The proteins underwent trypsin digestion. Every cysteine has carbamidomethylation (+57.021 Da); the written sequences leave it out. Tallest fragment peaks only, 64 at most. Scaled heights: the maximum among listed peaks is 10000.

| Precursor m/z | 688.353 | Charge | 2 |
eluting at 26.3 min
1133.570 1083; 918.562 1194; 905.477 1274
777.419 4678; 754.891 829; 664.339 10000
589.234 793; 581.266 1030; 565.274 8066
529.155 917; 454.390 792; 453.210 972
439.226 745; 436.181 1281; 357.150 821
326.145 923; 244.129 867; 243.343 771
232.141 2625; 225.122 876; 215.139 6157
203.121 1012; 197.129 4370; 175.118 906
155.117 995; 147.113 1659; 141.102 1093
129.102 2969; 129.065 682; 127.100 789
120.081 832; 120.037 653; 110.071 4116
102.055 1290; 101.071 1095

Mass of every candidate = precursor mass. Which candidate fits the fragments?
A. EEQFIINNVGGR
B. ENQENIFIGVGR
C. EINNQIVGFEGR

C (EINNQIVGFEGR).

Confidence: very high
Peak annotations: 101.071 (imm. Q), 102.055 (a1), 120.081 (imm. F), 175.118 (y1), 215.139 (a2), 225.122 (b2-H2O), 232.141 (y2), 357.150 (internal NNQ), 453.210 (b4-H2O), 565.274 (y5), 581.266 (b5-H2O), 664.339 (y6), 777.419 (y7), 905.477 (y8), 1133.570 (y10)